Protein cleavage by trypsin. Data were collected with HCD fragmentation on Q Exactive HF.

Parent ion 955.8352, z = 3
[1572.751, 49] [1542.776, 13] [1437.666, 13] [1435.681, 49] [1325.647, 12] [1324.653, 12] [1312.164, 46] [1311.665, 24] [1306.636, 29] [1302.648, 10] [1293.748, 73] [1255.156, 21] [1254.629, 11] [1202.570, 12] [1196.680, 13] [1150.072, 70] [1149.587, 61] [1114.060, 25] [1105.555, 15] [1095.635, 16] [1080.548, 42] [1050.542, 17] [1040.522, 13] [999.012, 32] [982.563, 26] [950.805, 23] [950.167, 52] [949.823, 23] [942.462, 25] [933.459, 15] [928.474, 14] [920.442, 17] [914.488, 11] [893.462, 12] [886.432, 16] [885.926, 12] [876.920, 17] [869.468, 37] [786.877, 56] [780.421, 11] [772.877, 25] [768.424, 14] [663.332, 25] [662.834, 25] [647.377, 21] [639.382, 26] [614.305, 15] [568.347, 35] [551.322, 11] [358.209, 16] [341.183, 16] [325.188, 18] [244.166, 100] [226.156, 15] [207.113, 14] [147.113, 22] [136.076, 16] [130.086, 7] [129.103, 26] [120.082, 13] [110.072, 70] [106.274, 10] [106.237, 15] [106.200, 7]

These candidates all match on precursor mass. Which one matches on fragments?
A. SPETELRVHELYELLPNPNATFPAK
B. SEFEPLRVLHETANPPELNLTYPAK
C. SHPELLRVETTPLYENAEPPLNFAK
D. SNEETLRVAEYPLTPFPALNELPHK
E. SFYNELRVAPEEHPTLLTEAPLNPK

Candidate E. A count of matched b and y ions gives 2 for A, 2 for B, 3 for C, 1 for D and 26 for E.

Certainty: very high, 99%
Peak labels: 147.113 y1 | 244.166 y2 | 358.209 y3 | 568.347 y5 | 639.382 y6 | 768.424 y7 | 869.468 y8 | 982.563 y9 | 1095.635 y10 | 1196.680 y11 | 1293.748 y12 | 647.377 y12(2+) | 780.421 y14(2+) | 893.462 y16(2+) | 1080.548 b9 | 1306.636 b11 | 1435.681 b12 | 1572.751 b13 | 786.877 b13(2+) | 885.926 b15(2+) | 942.462 b16(2+) | 999.012 b17(2+) | 1114.060 b19(2+) | 1149.587 b20(2+) | 1254.629 b22(2+) | 1311.665 b23(2+) | 129.103 y1-H2O | 130.086 y1-NH3 | 226.156 y2-H2O | 341.183 y3-NH3 | 551.322 y5-NH3 | 876.920 b15-H2O(2+) | 933.459 b16-H2O(2+) | 1040.522 b18-H2O(2+) | 1105.555 b19-NH3(2+) | 1302.648 b23-H2O(2+) | 207.113 a2 | 949.823 precursor-H2O(3+) | 950.167 precursor-NH3(3+) | 325.188 internal PLN | 110.072 imm H | 120.082 imm F | 136.076 imm Y | 886.432 b15(2+)+i | 1312.164 b23(2+)+i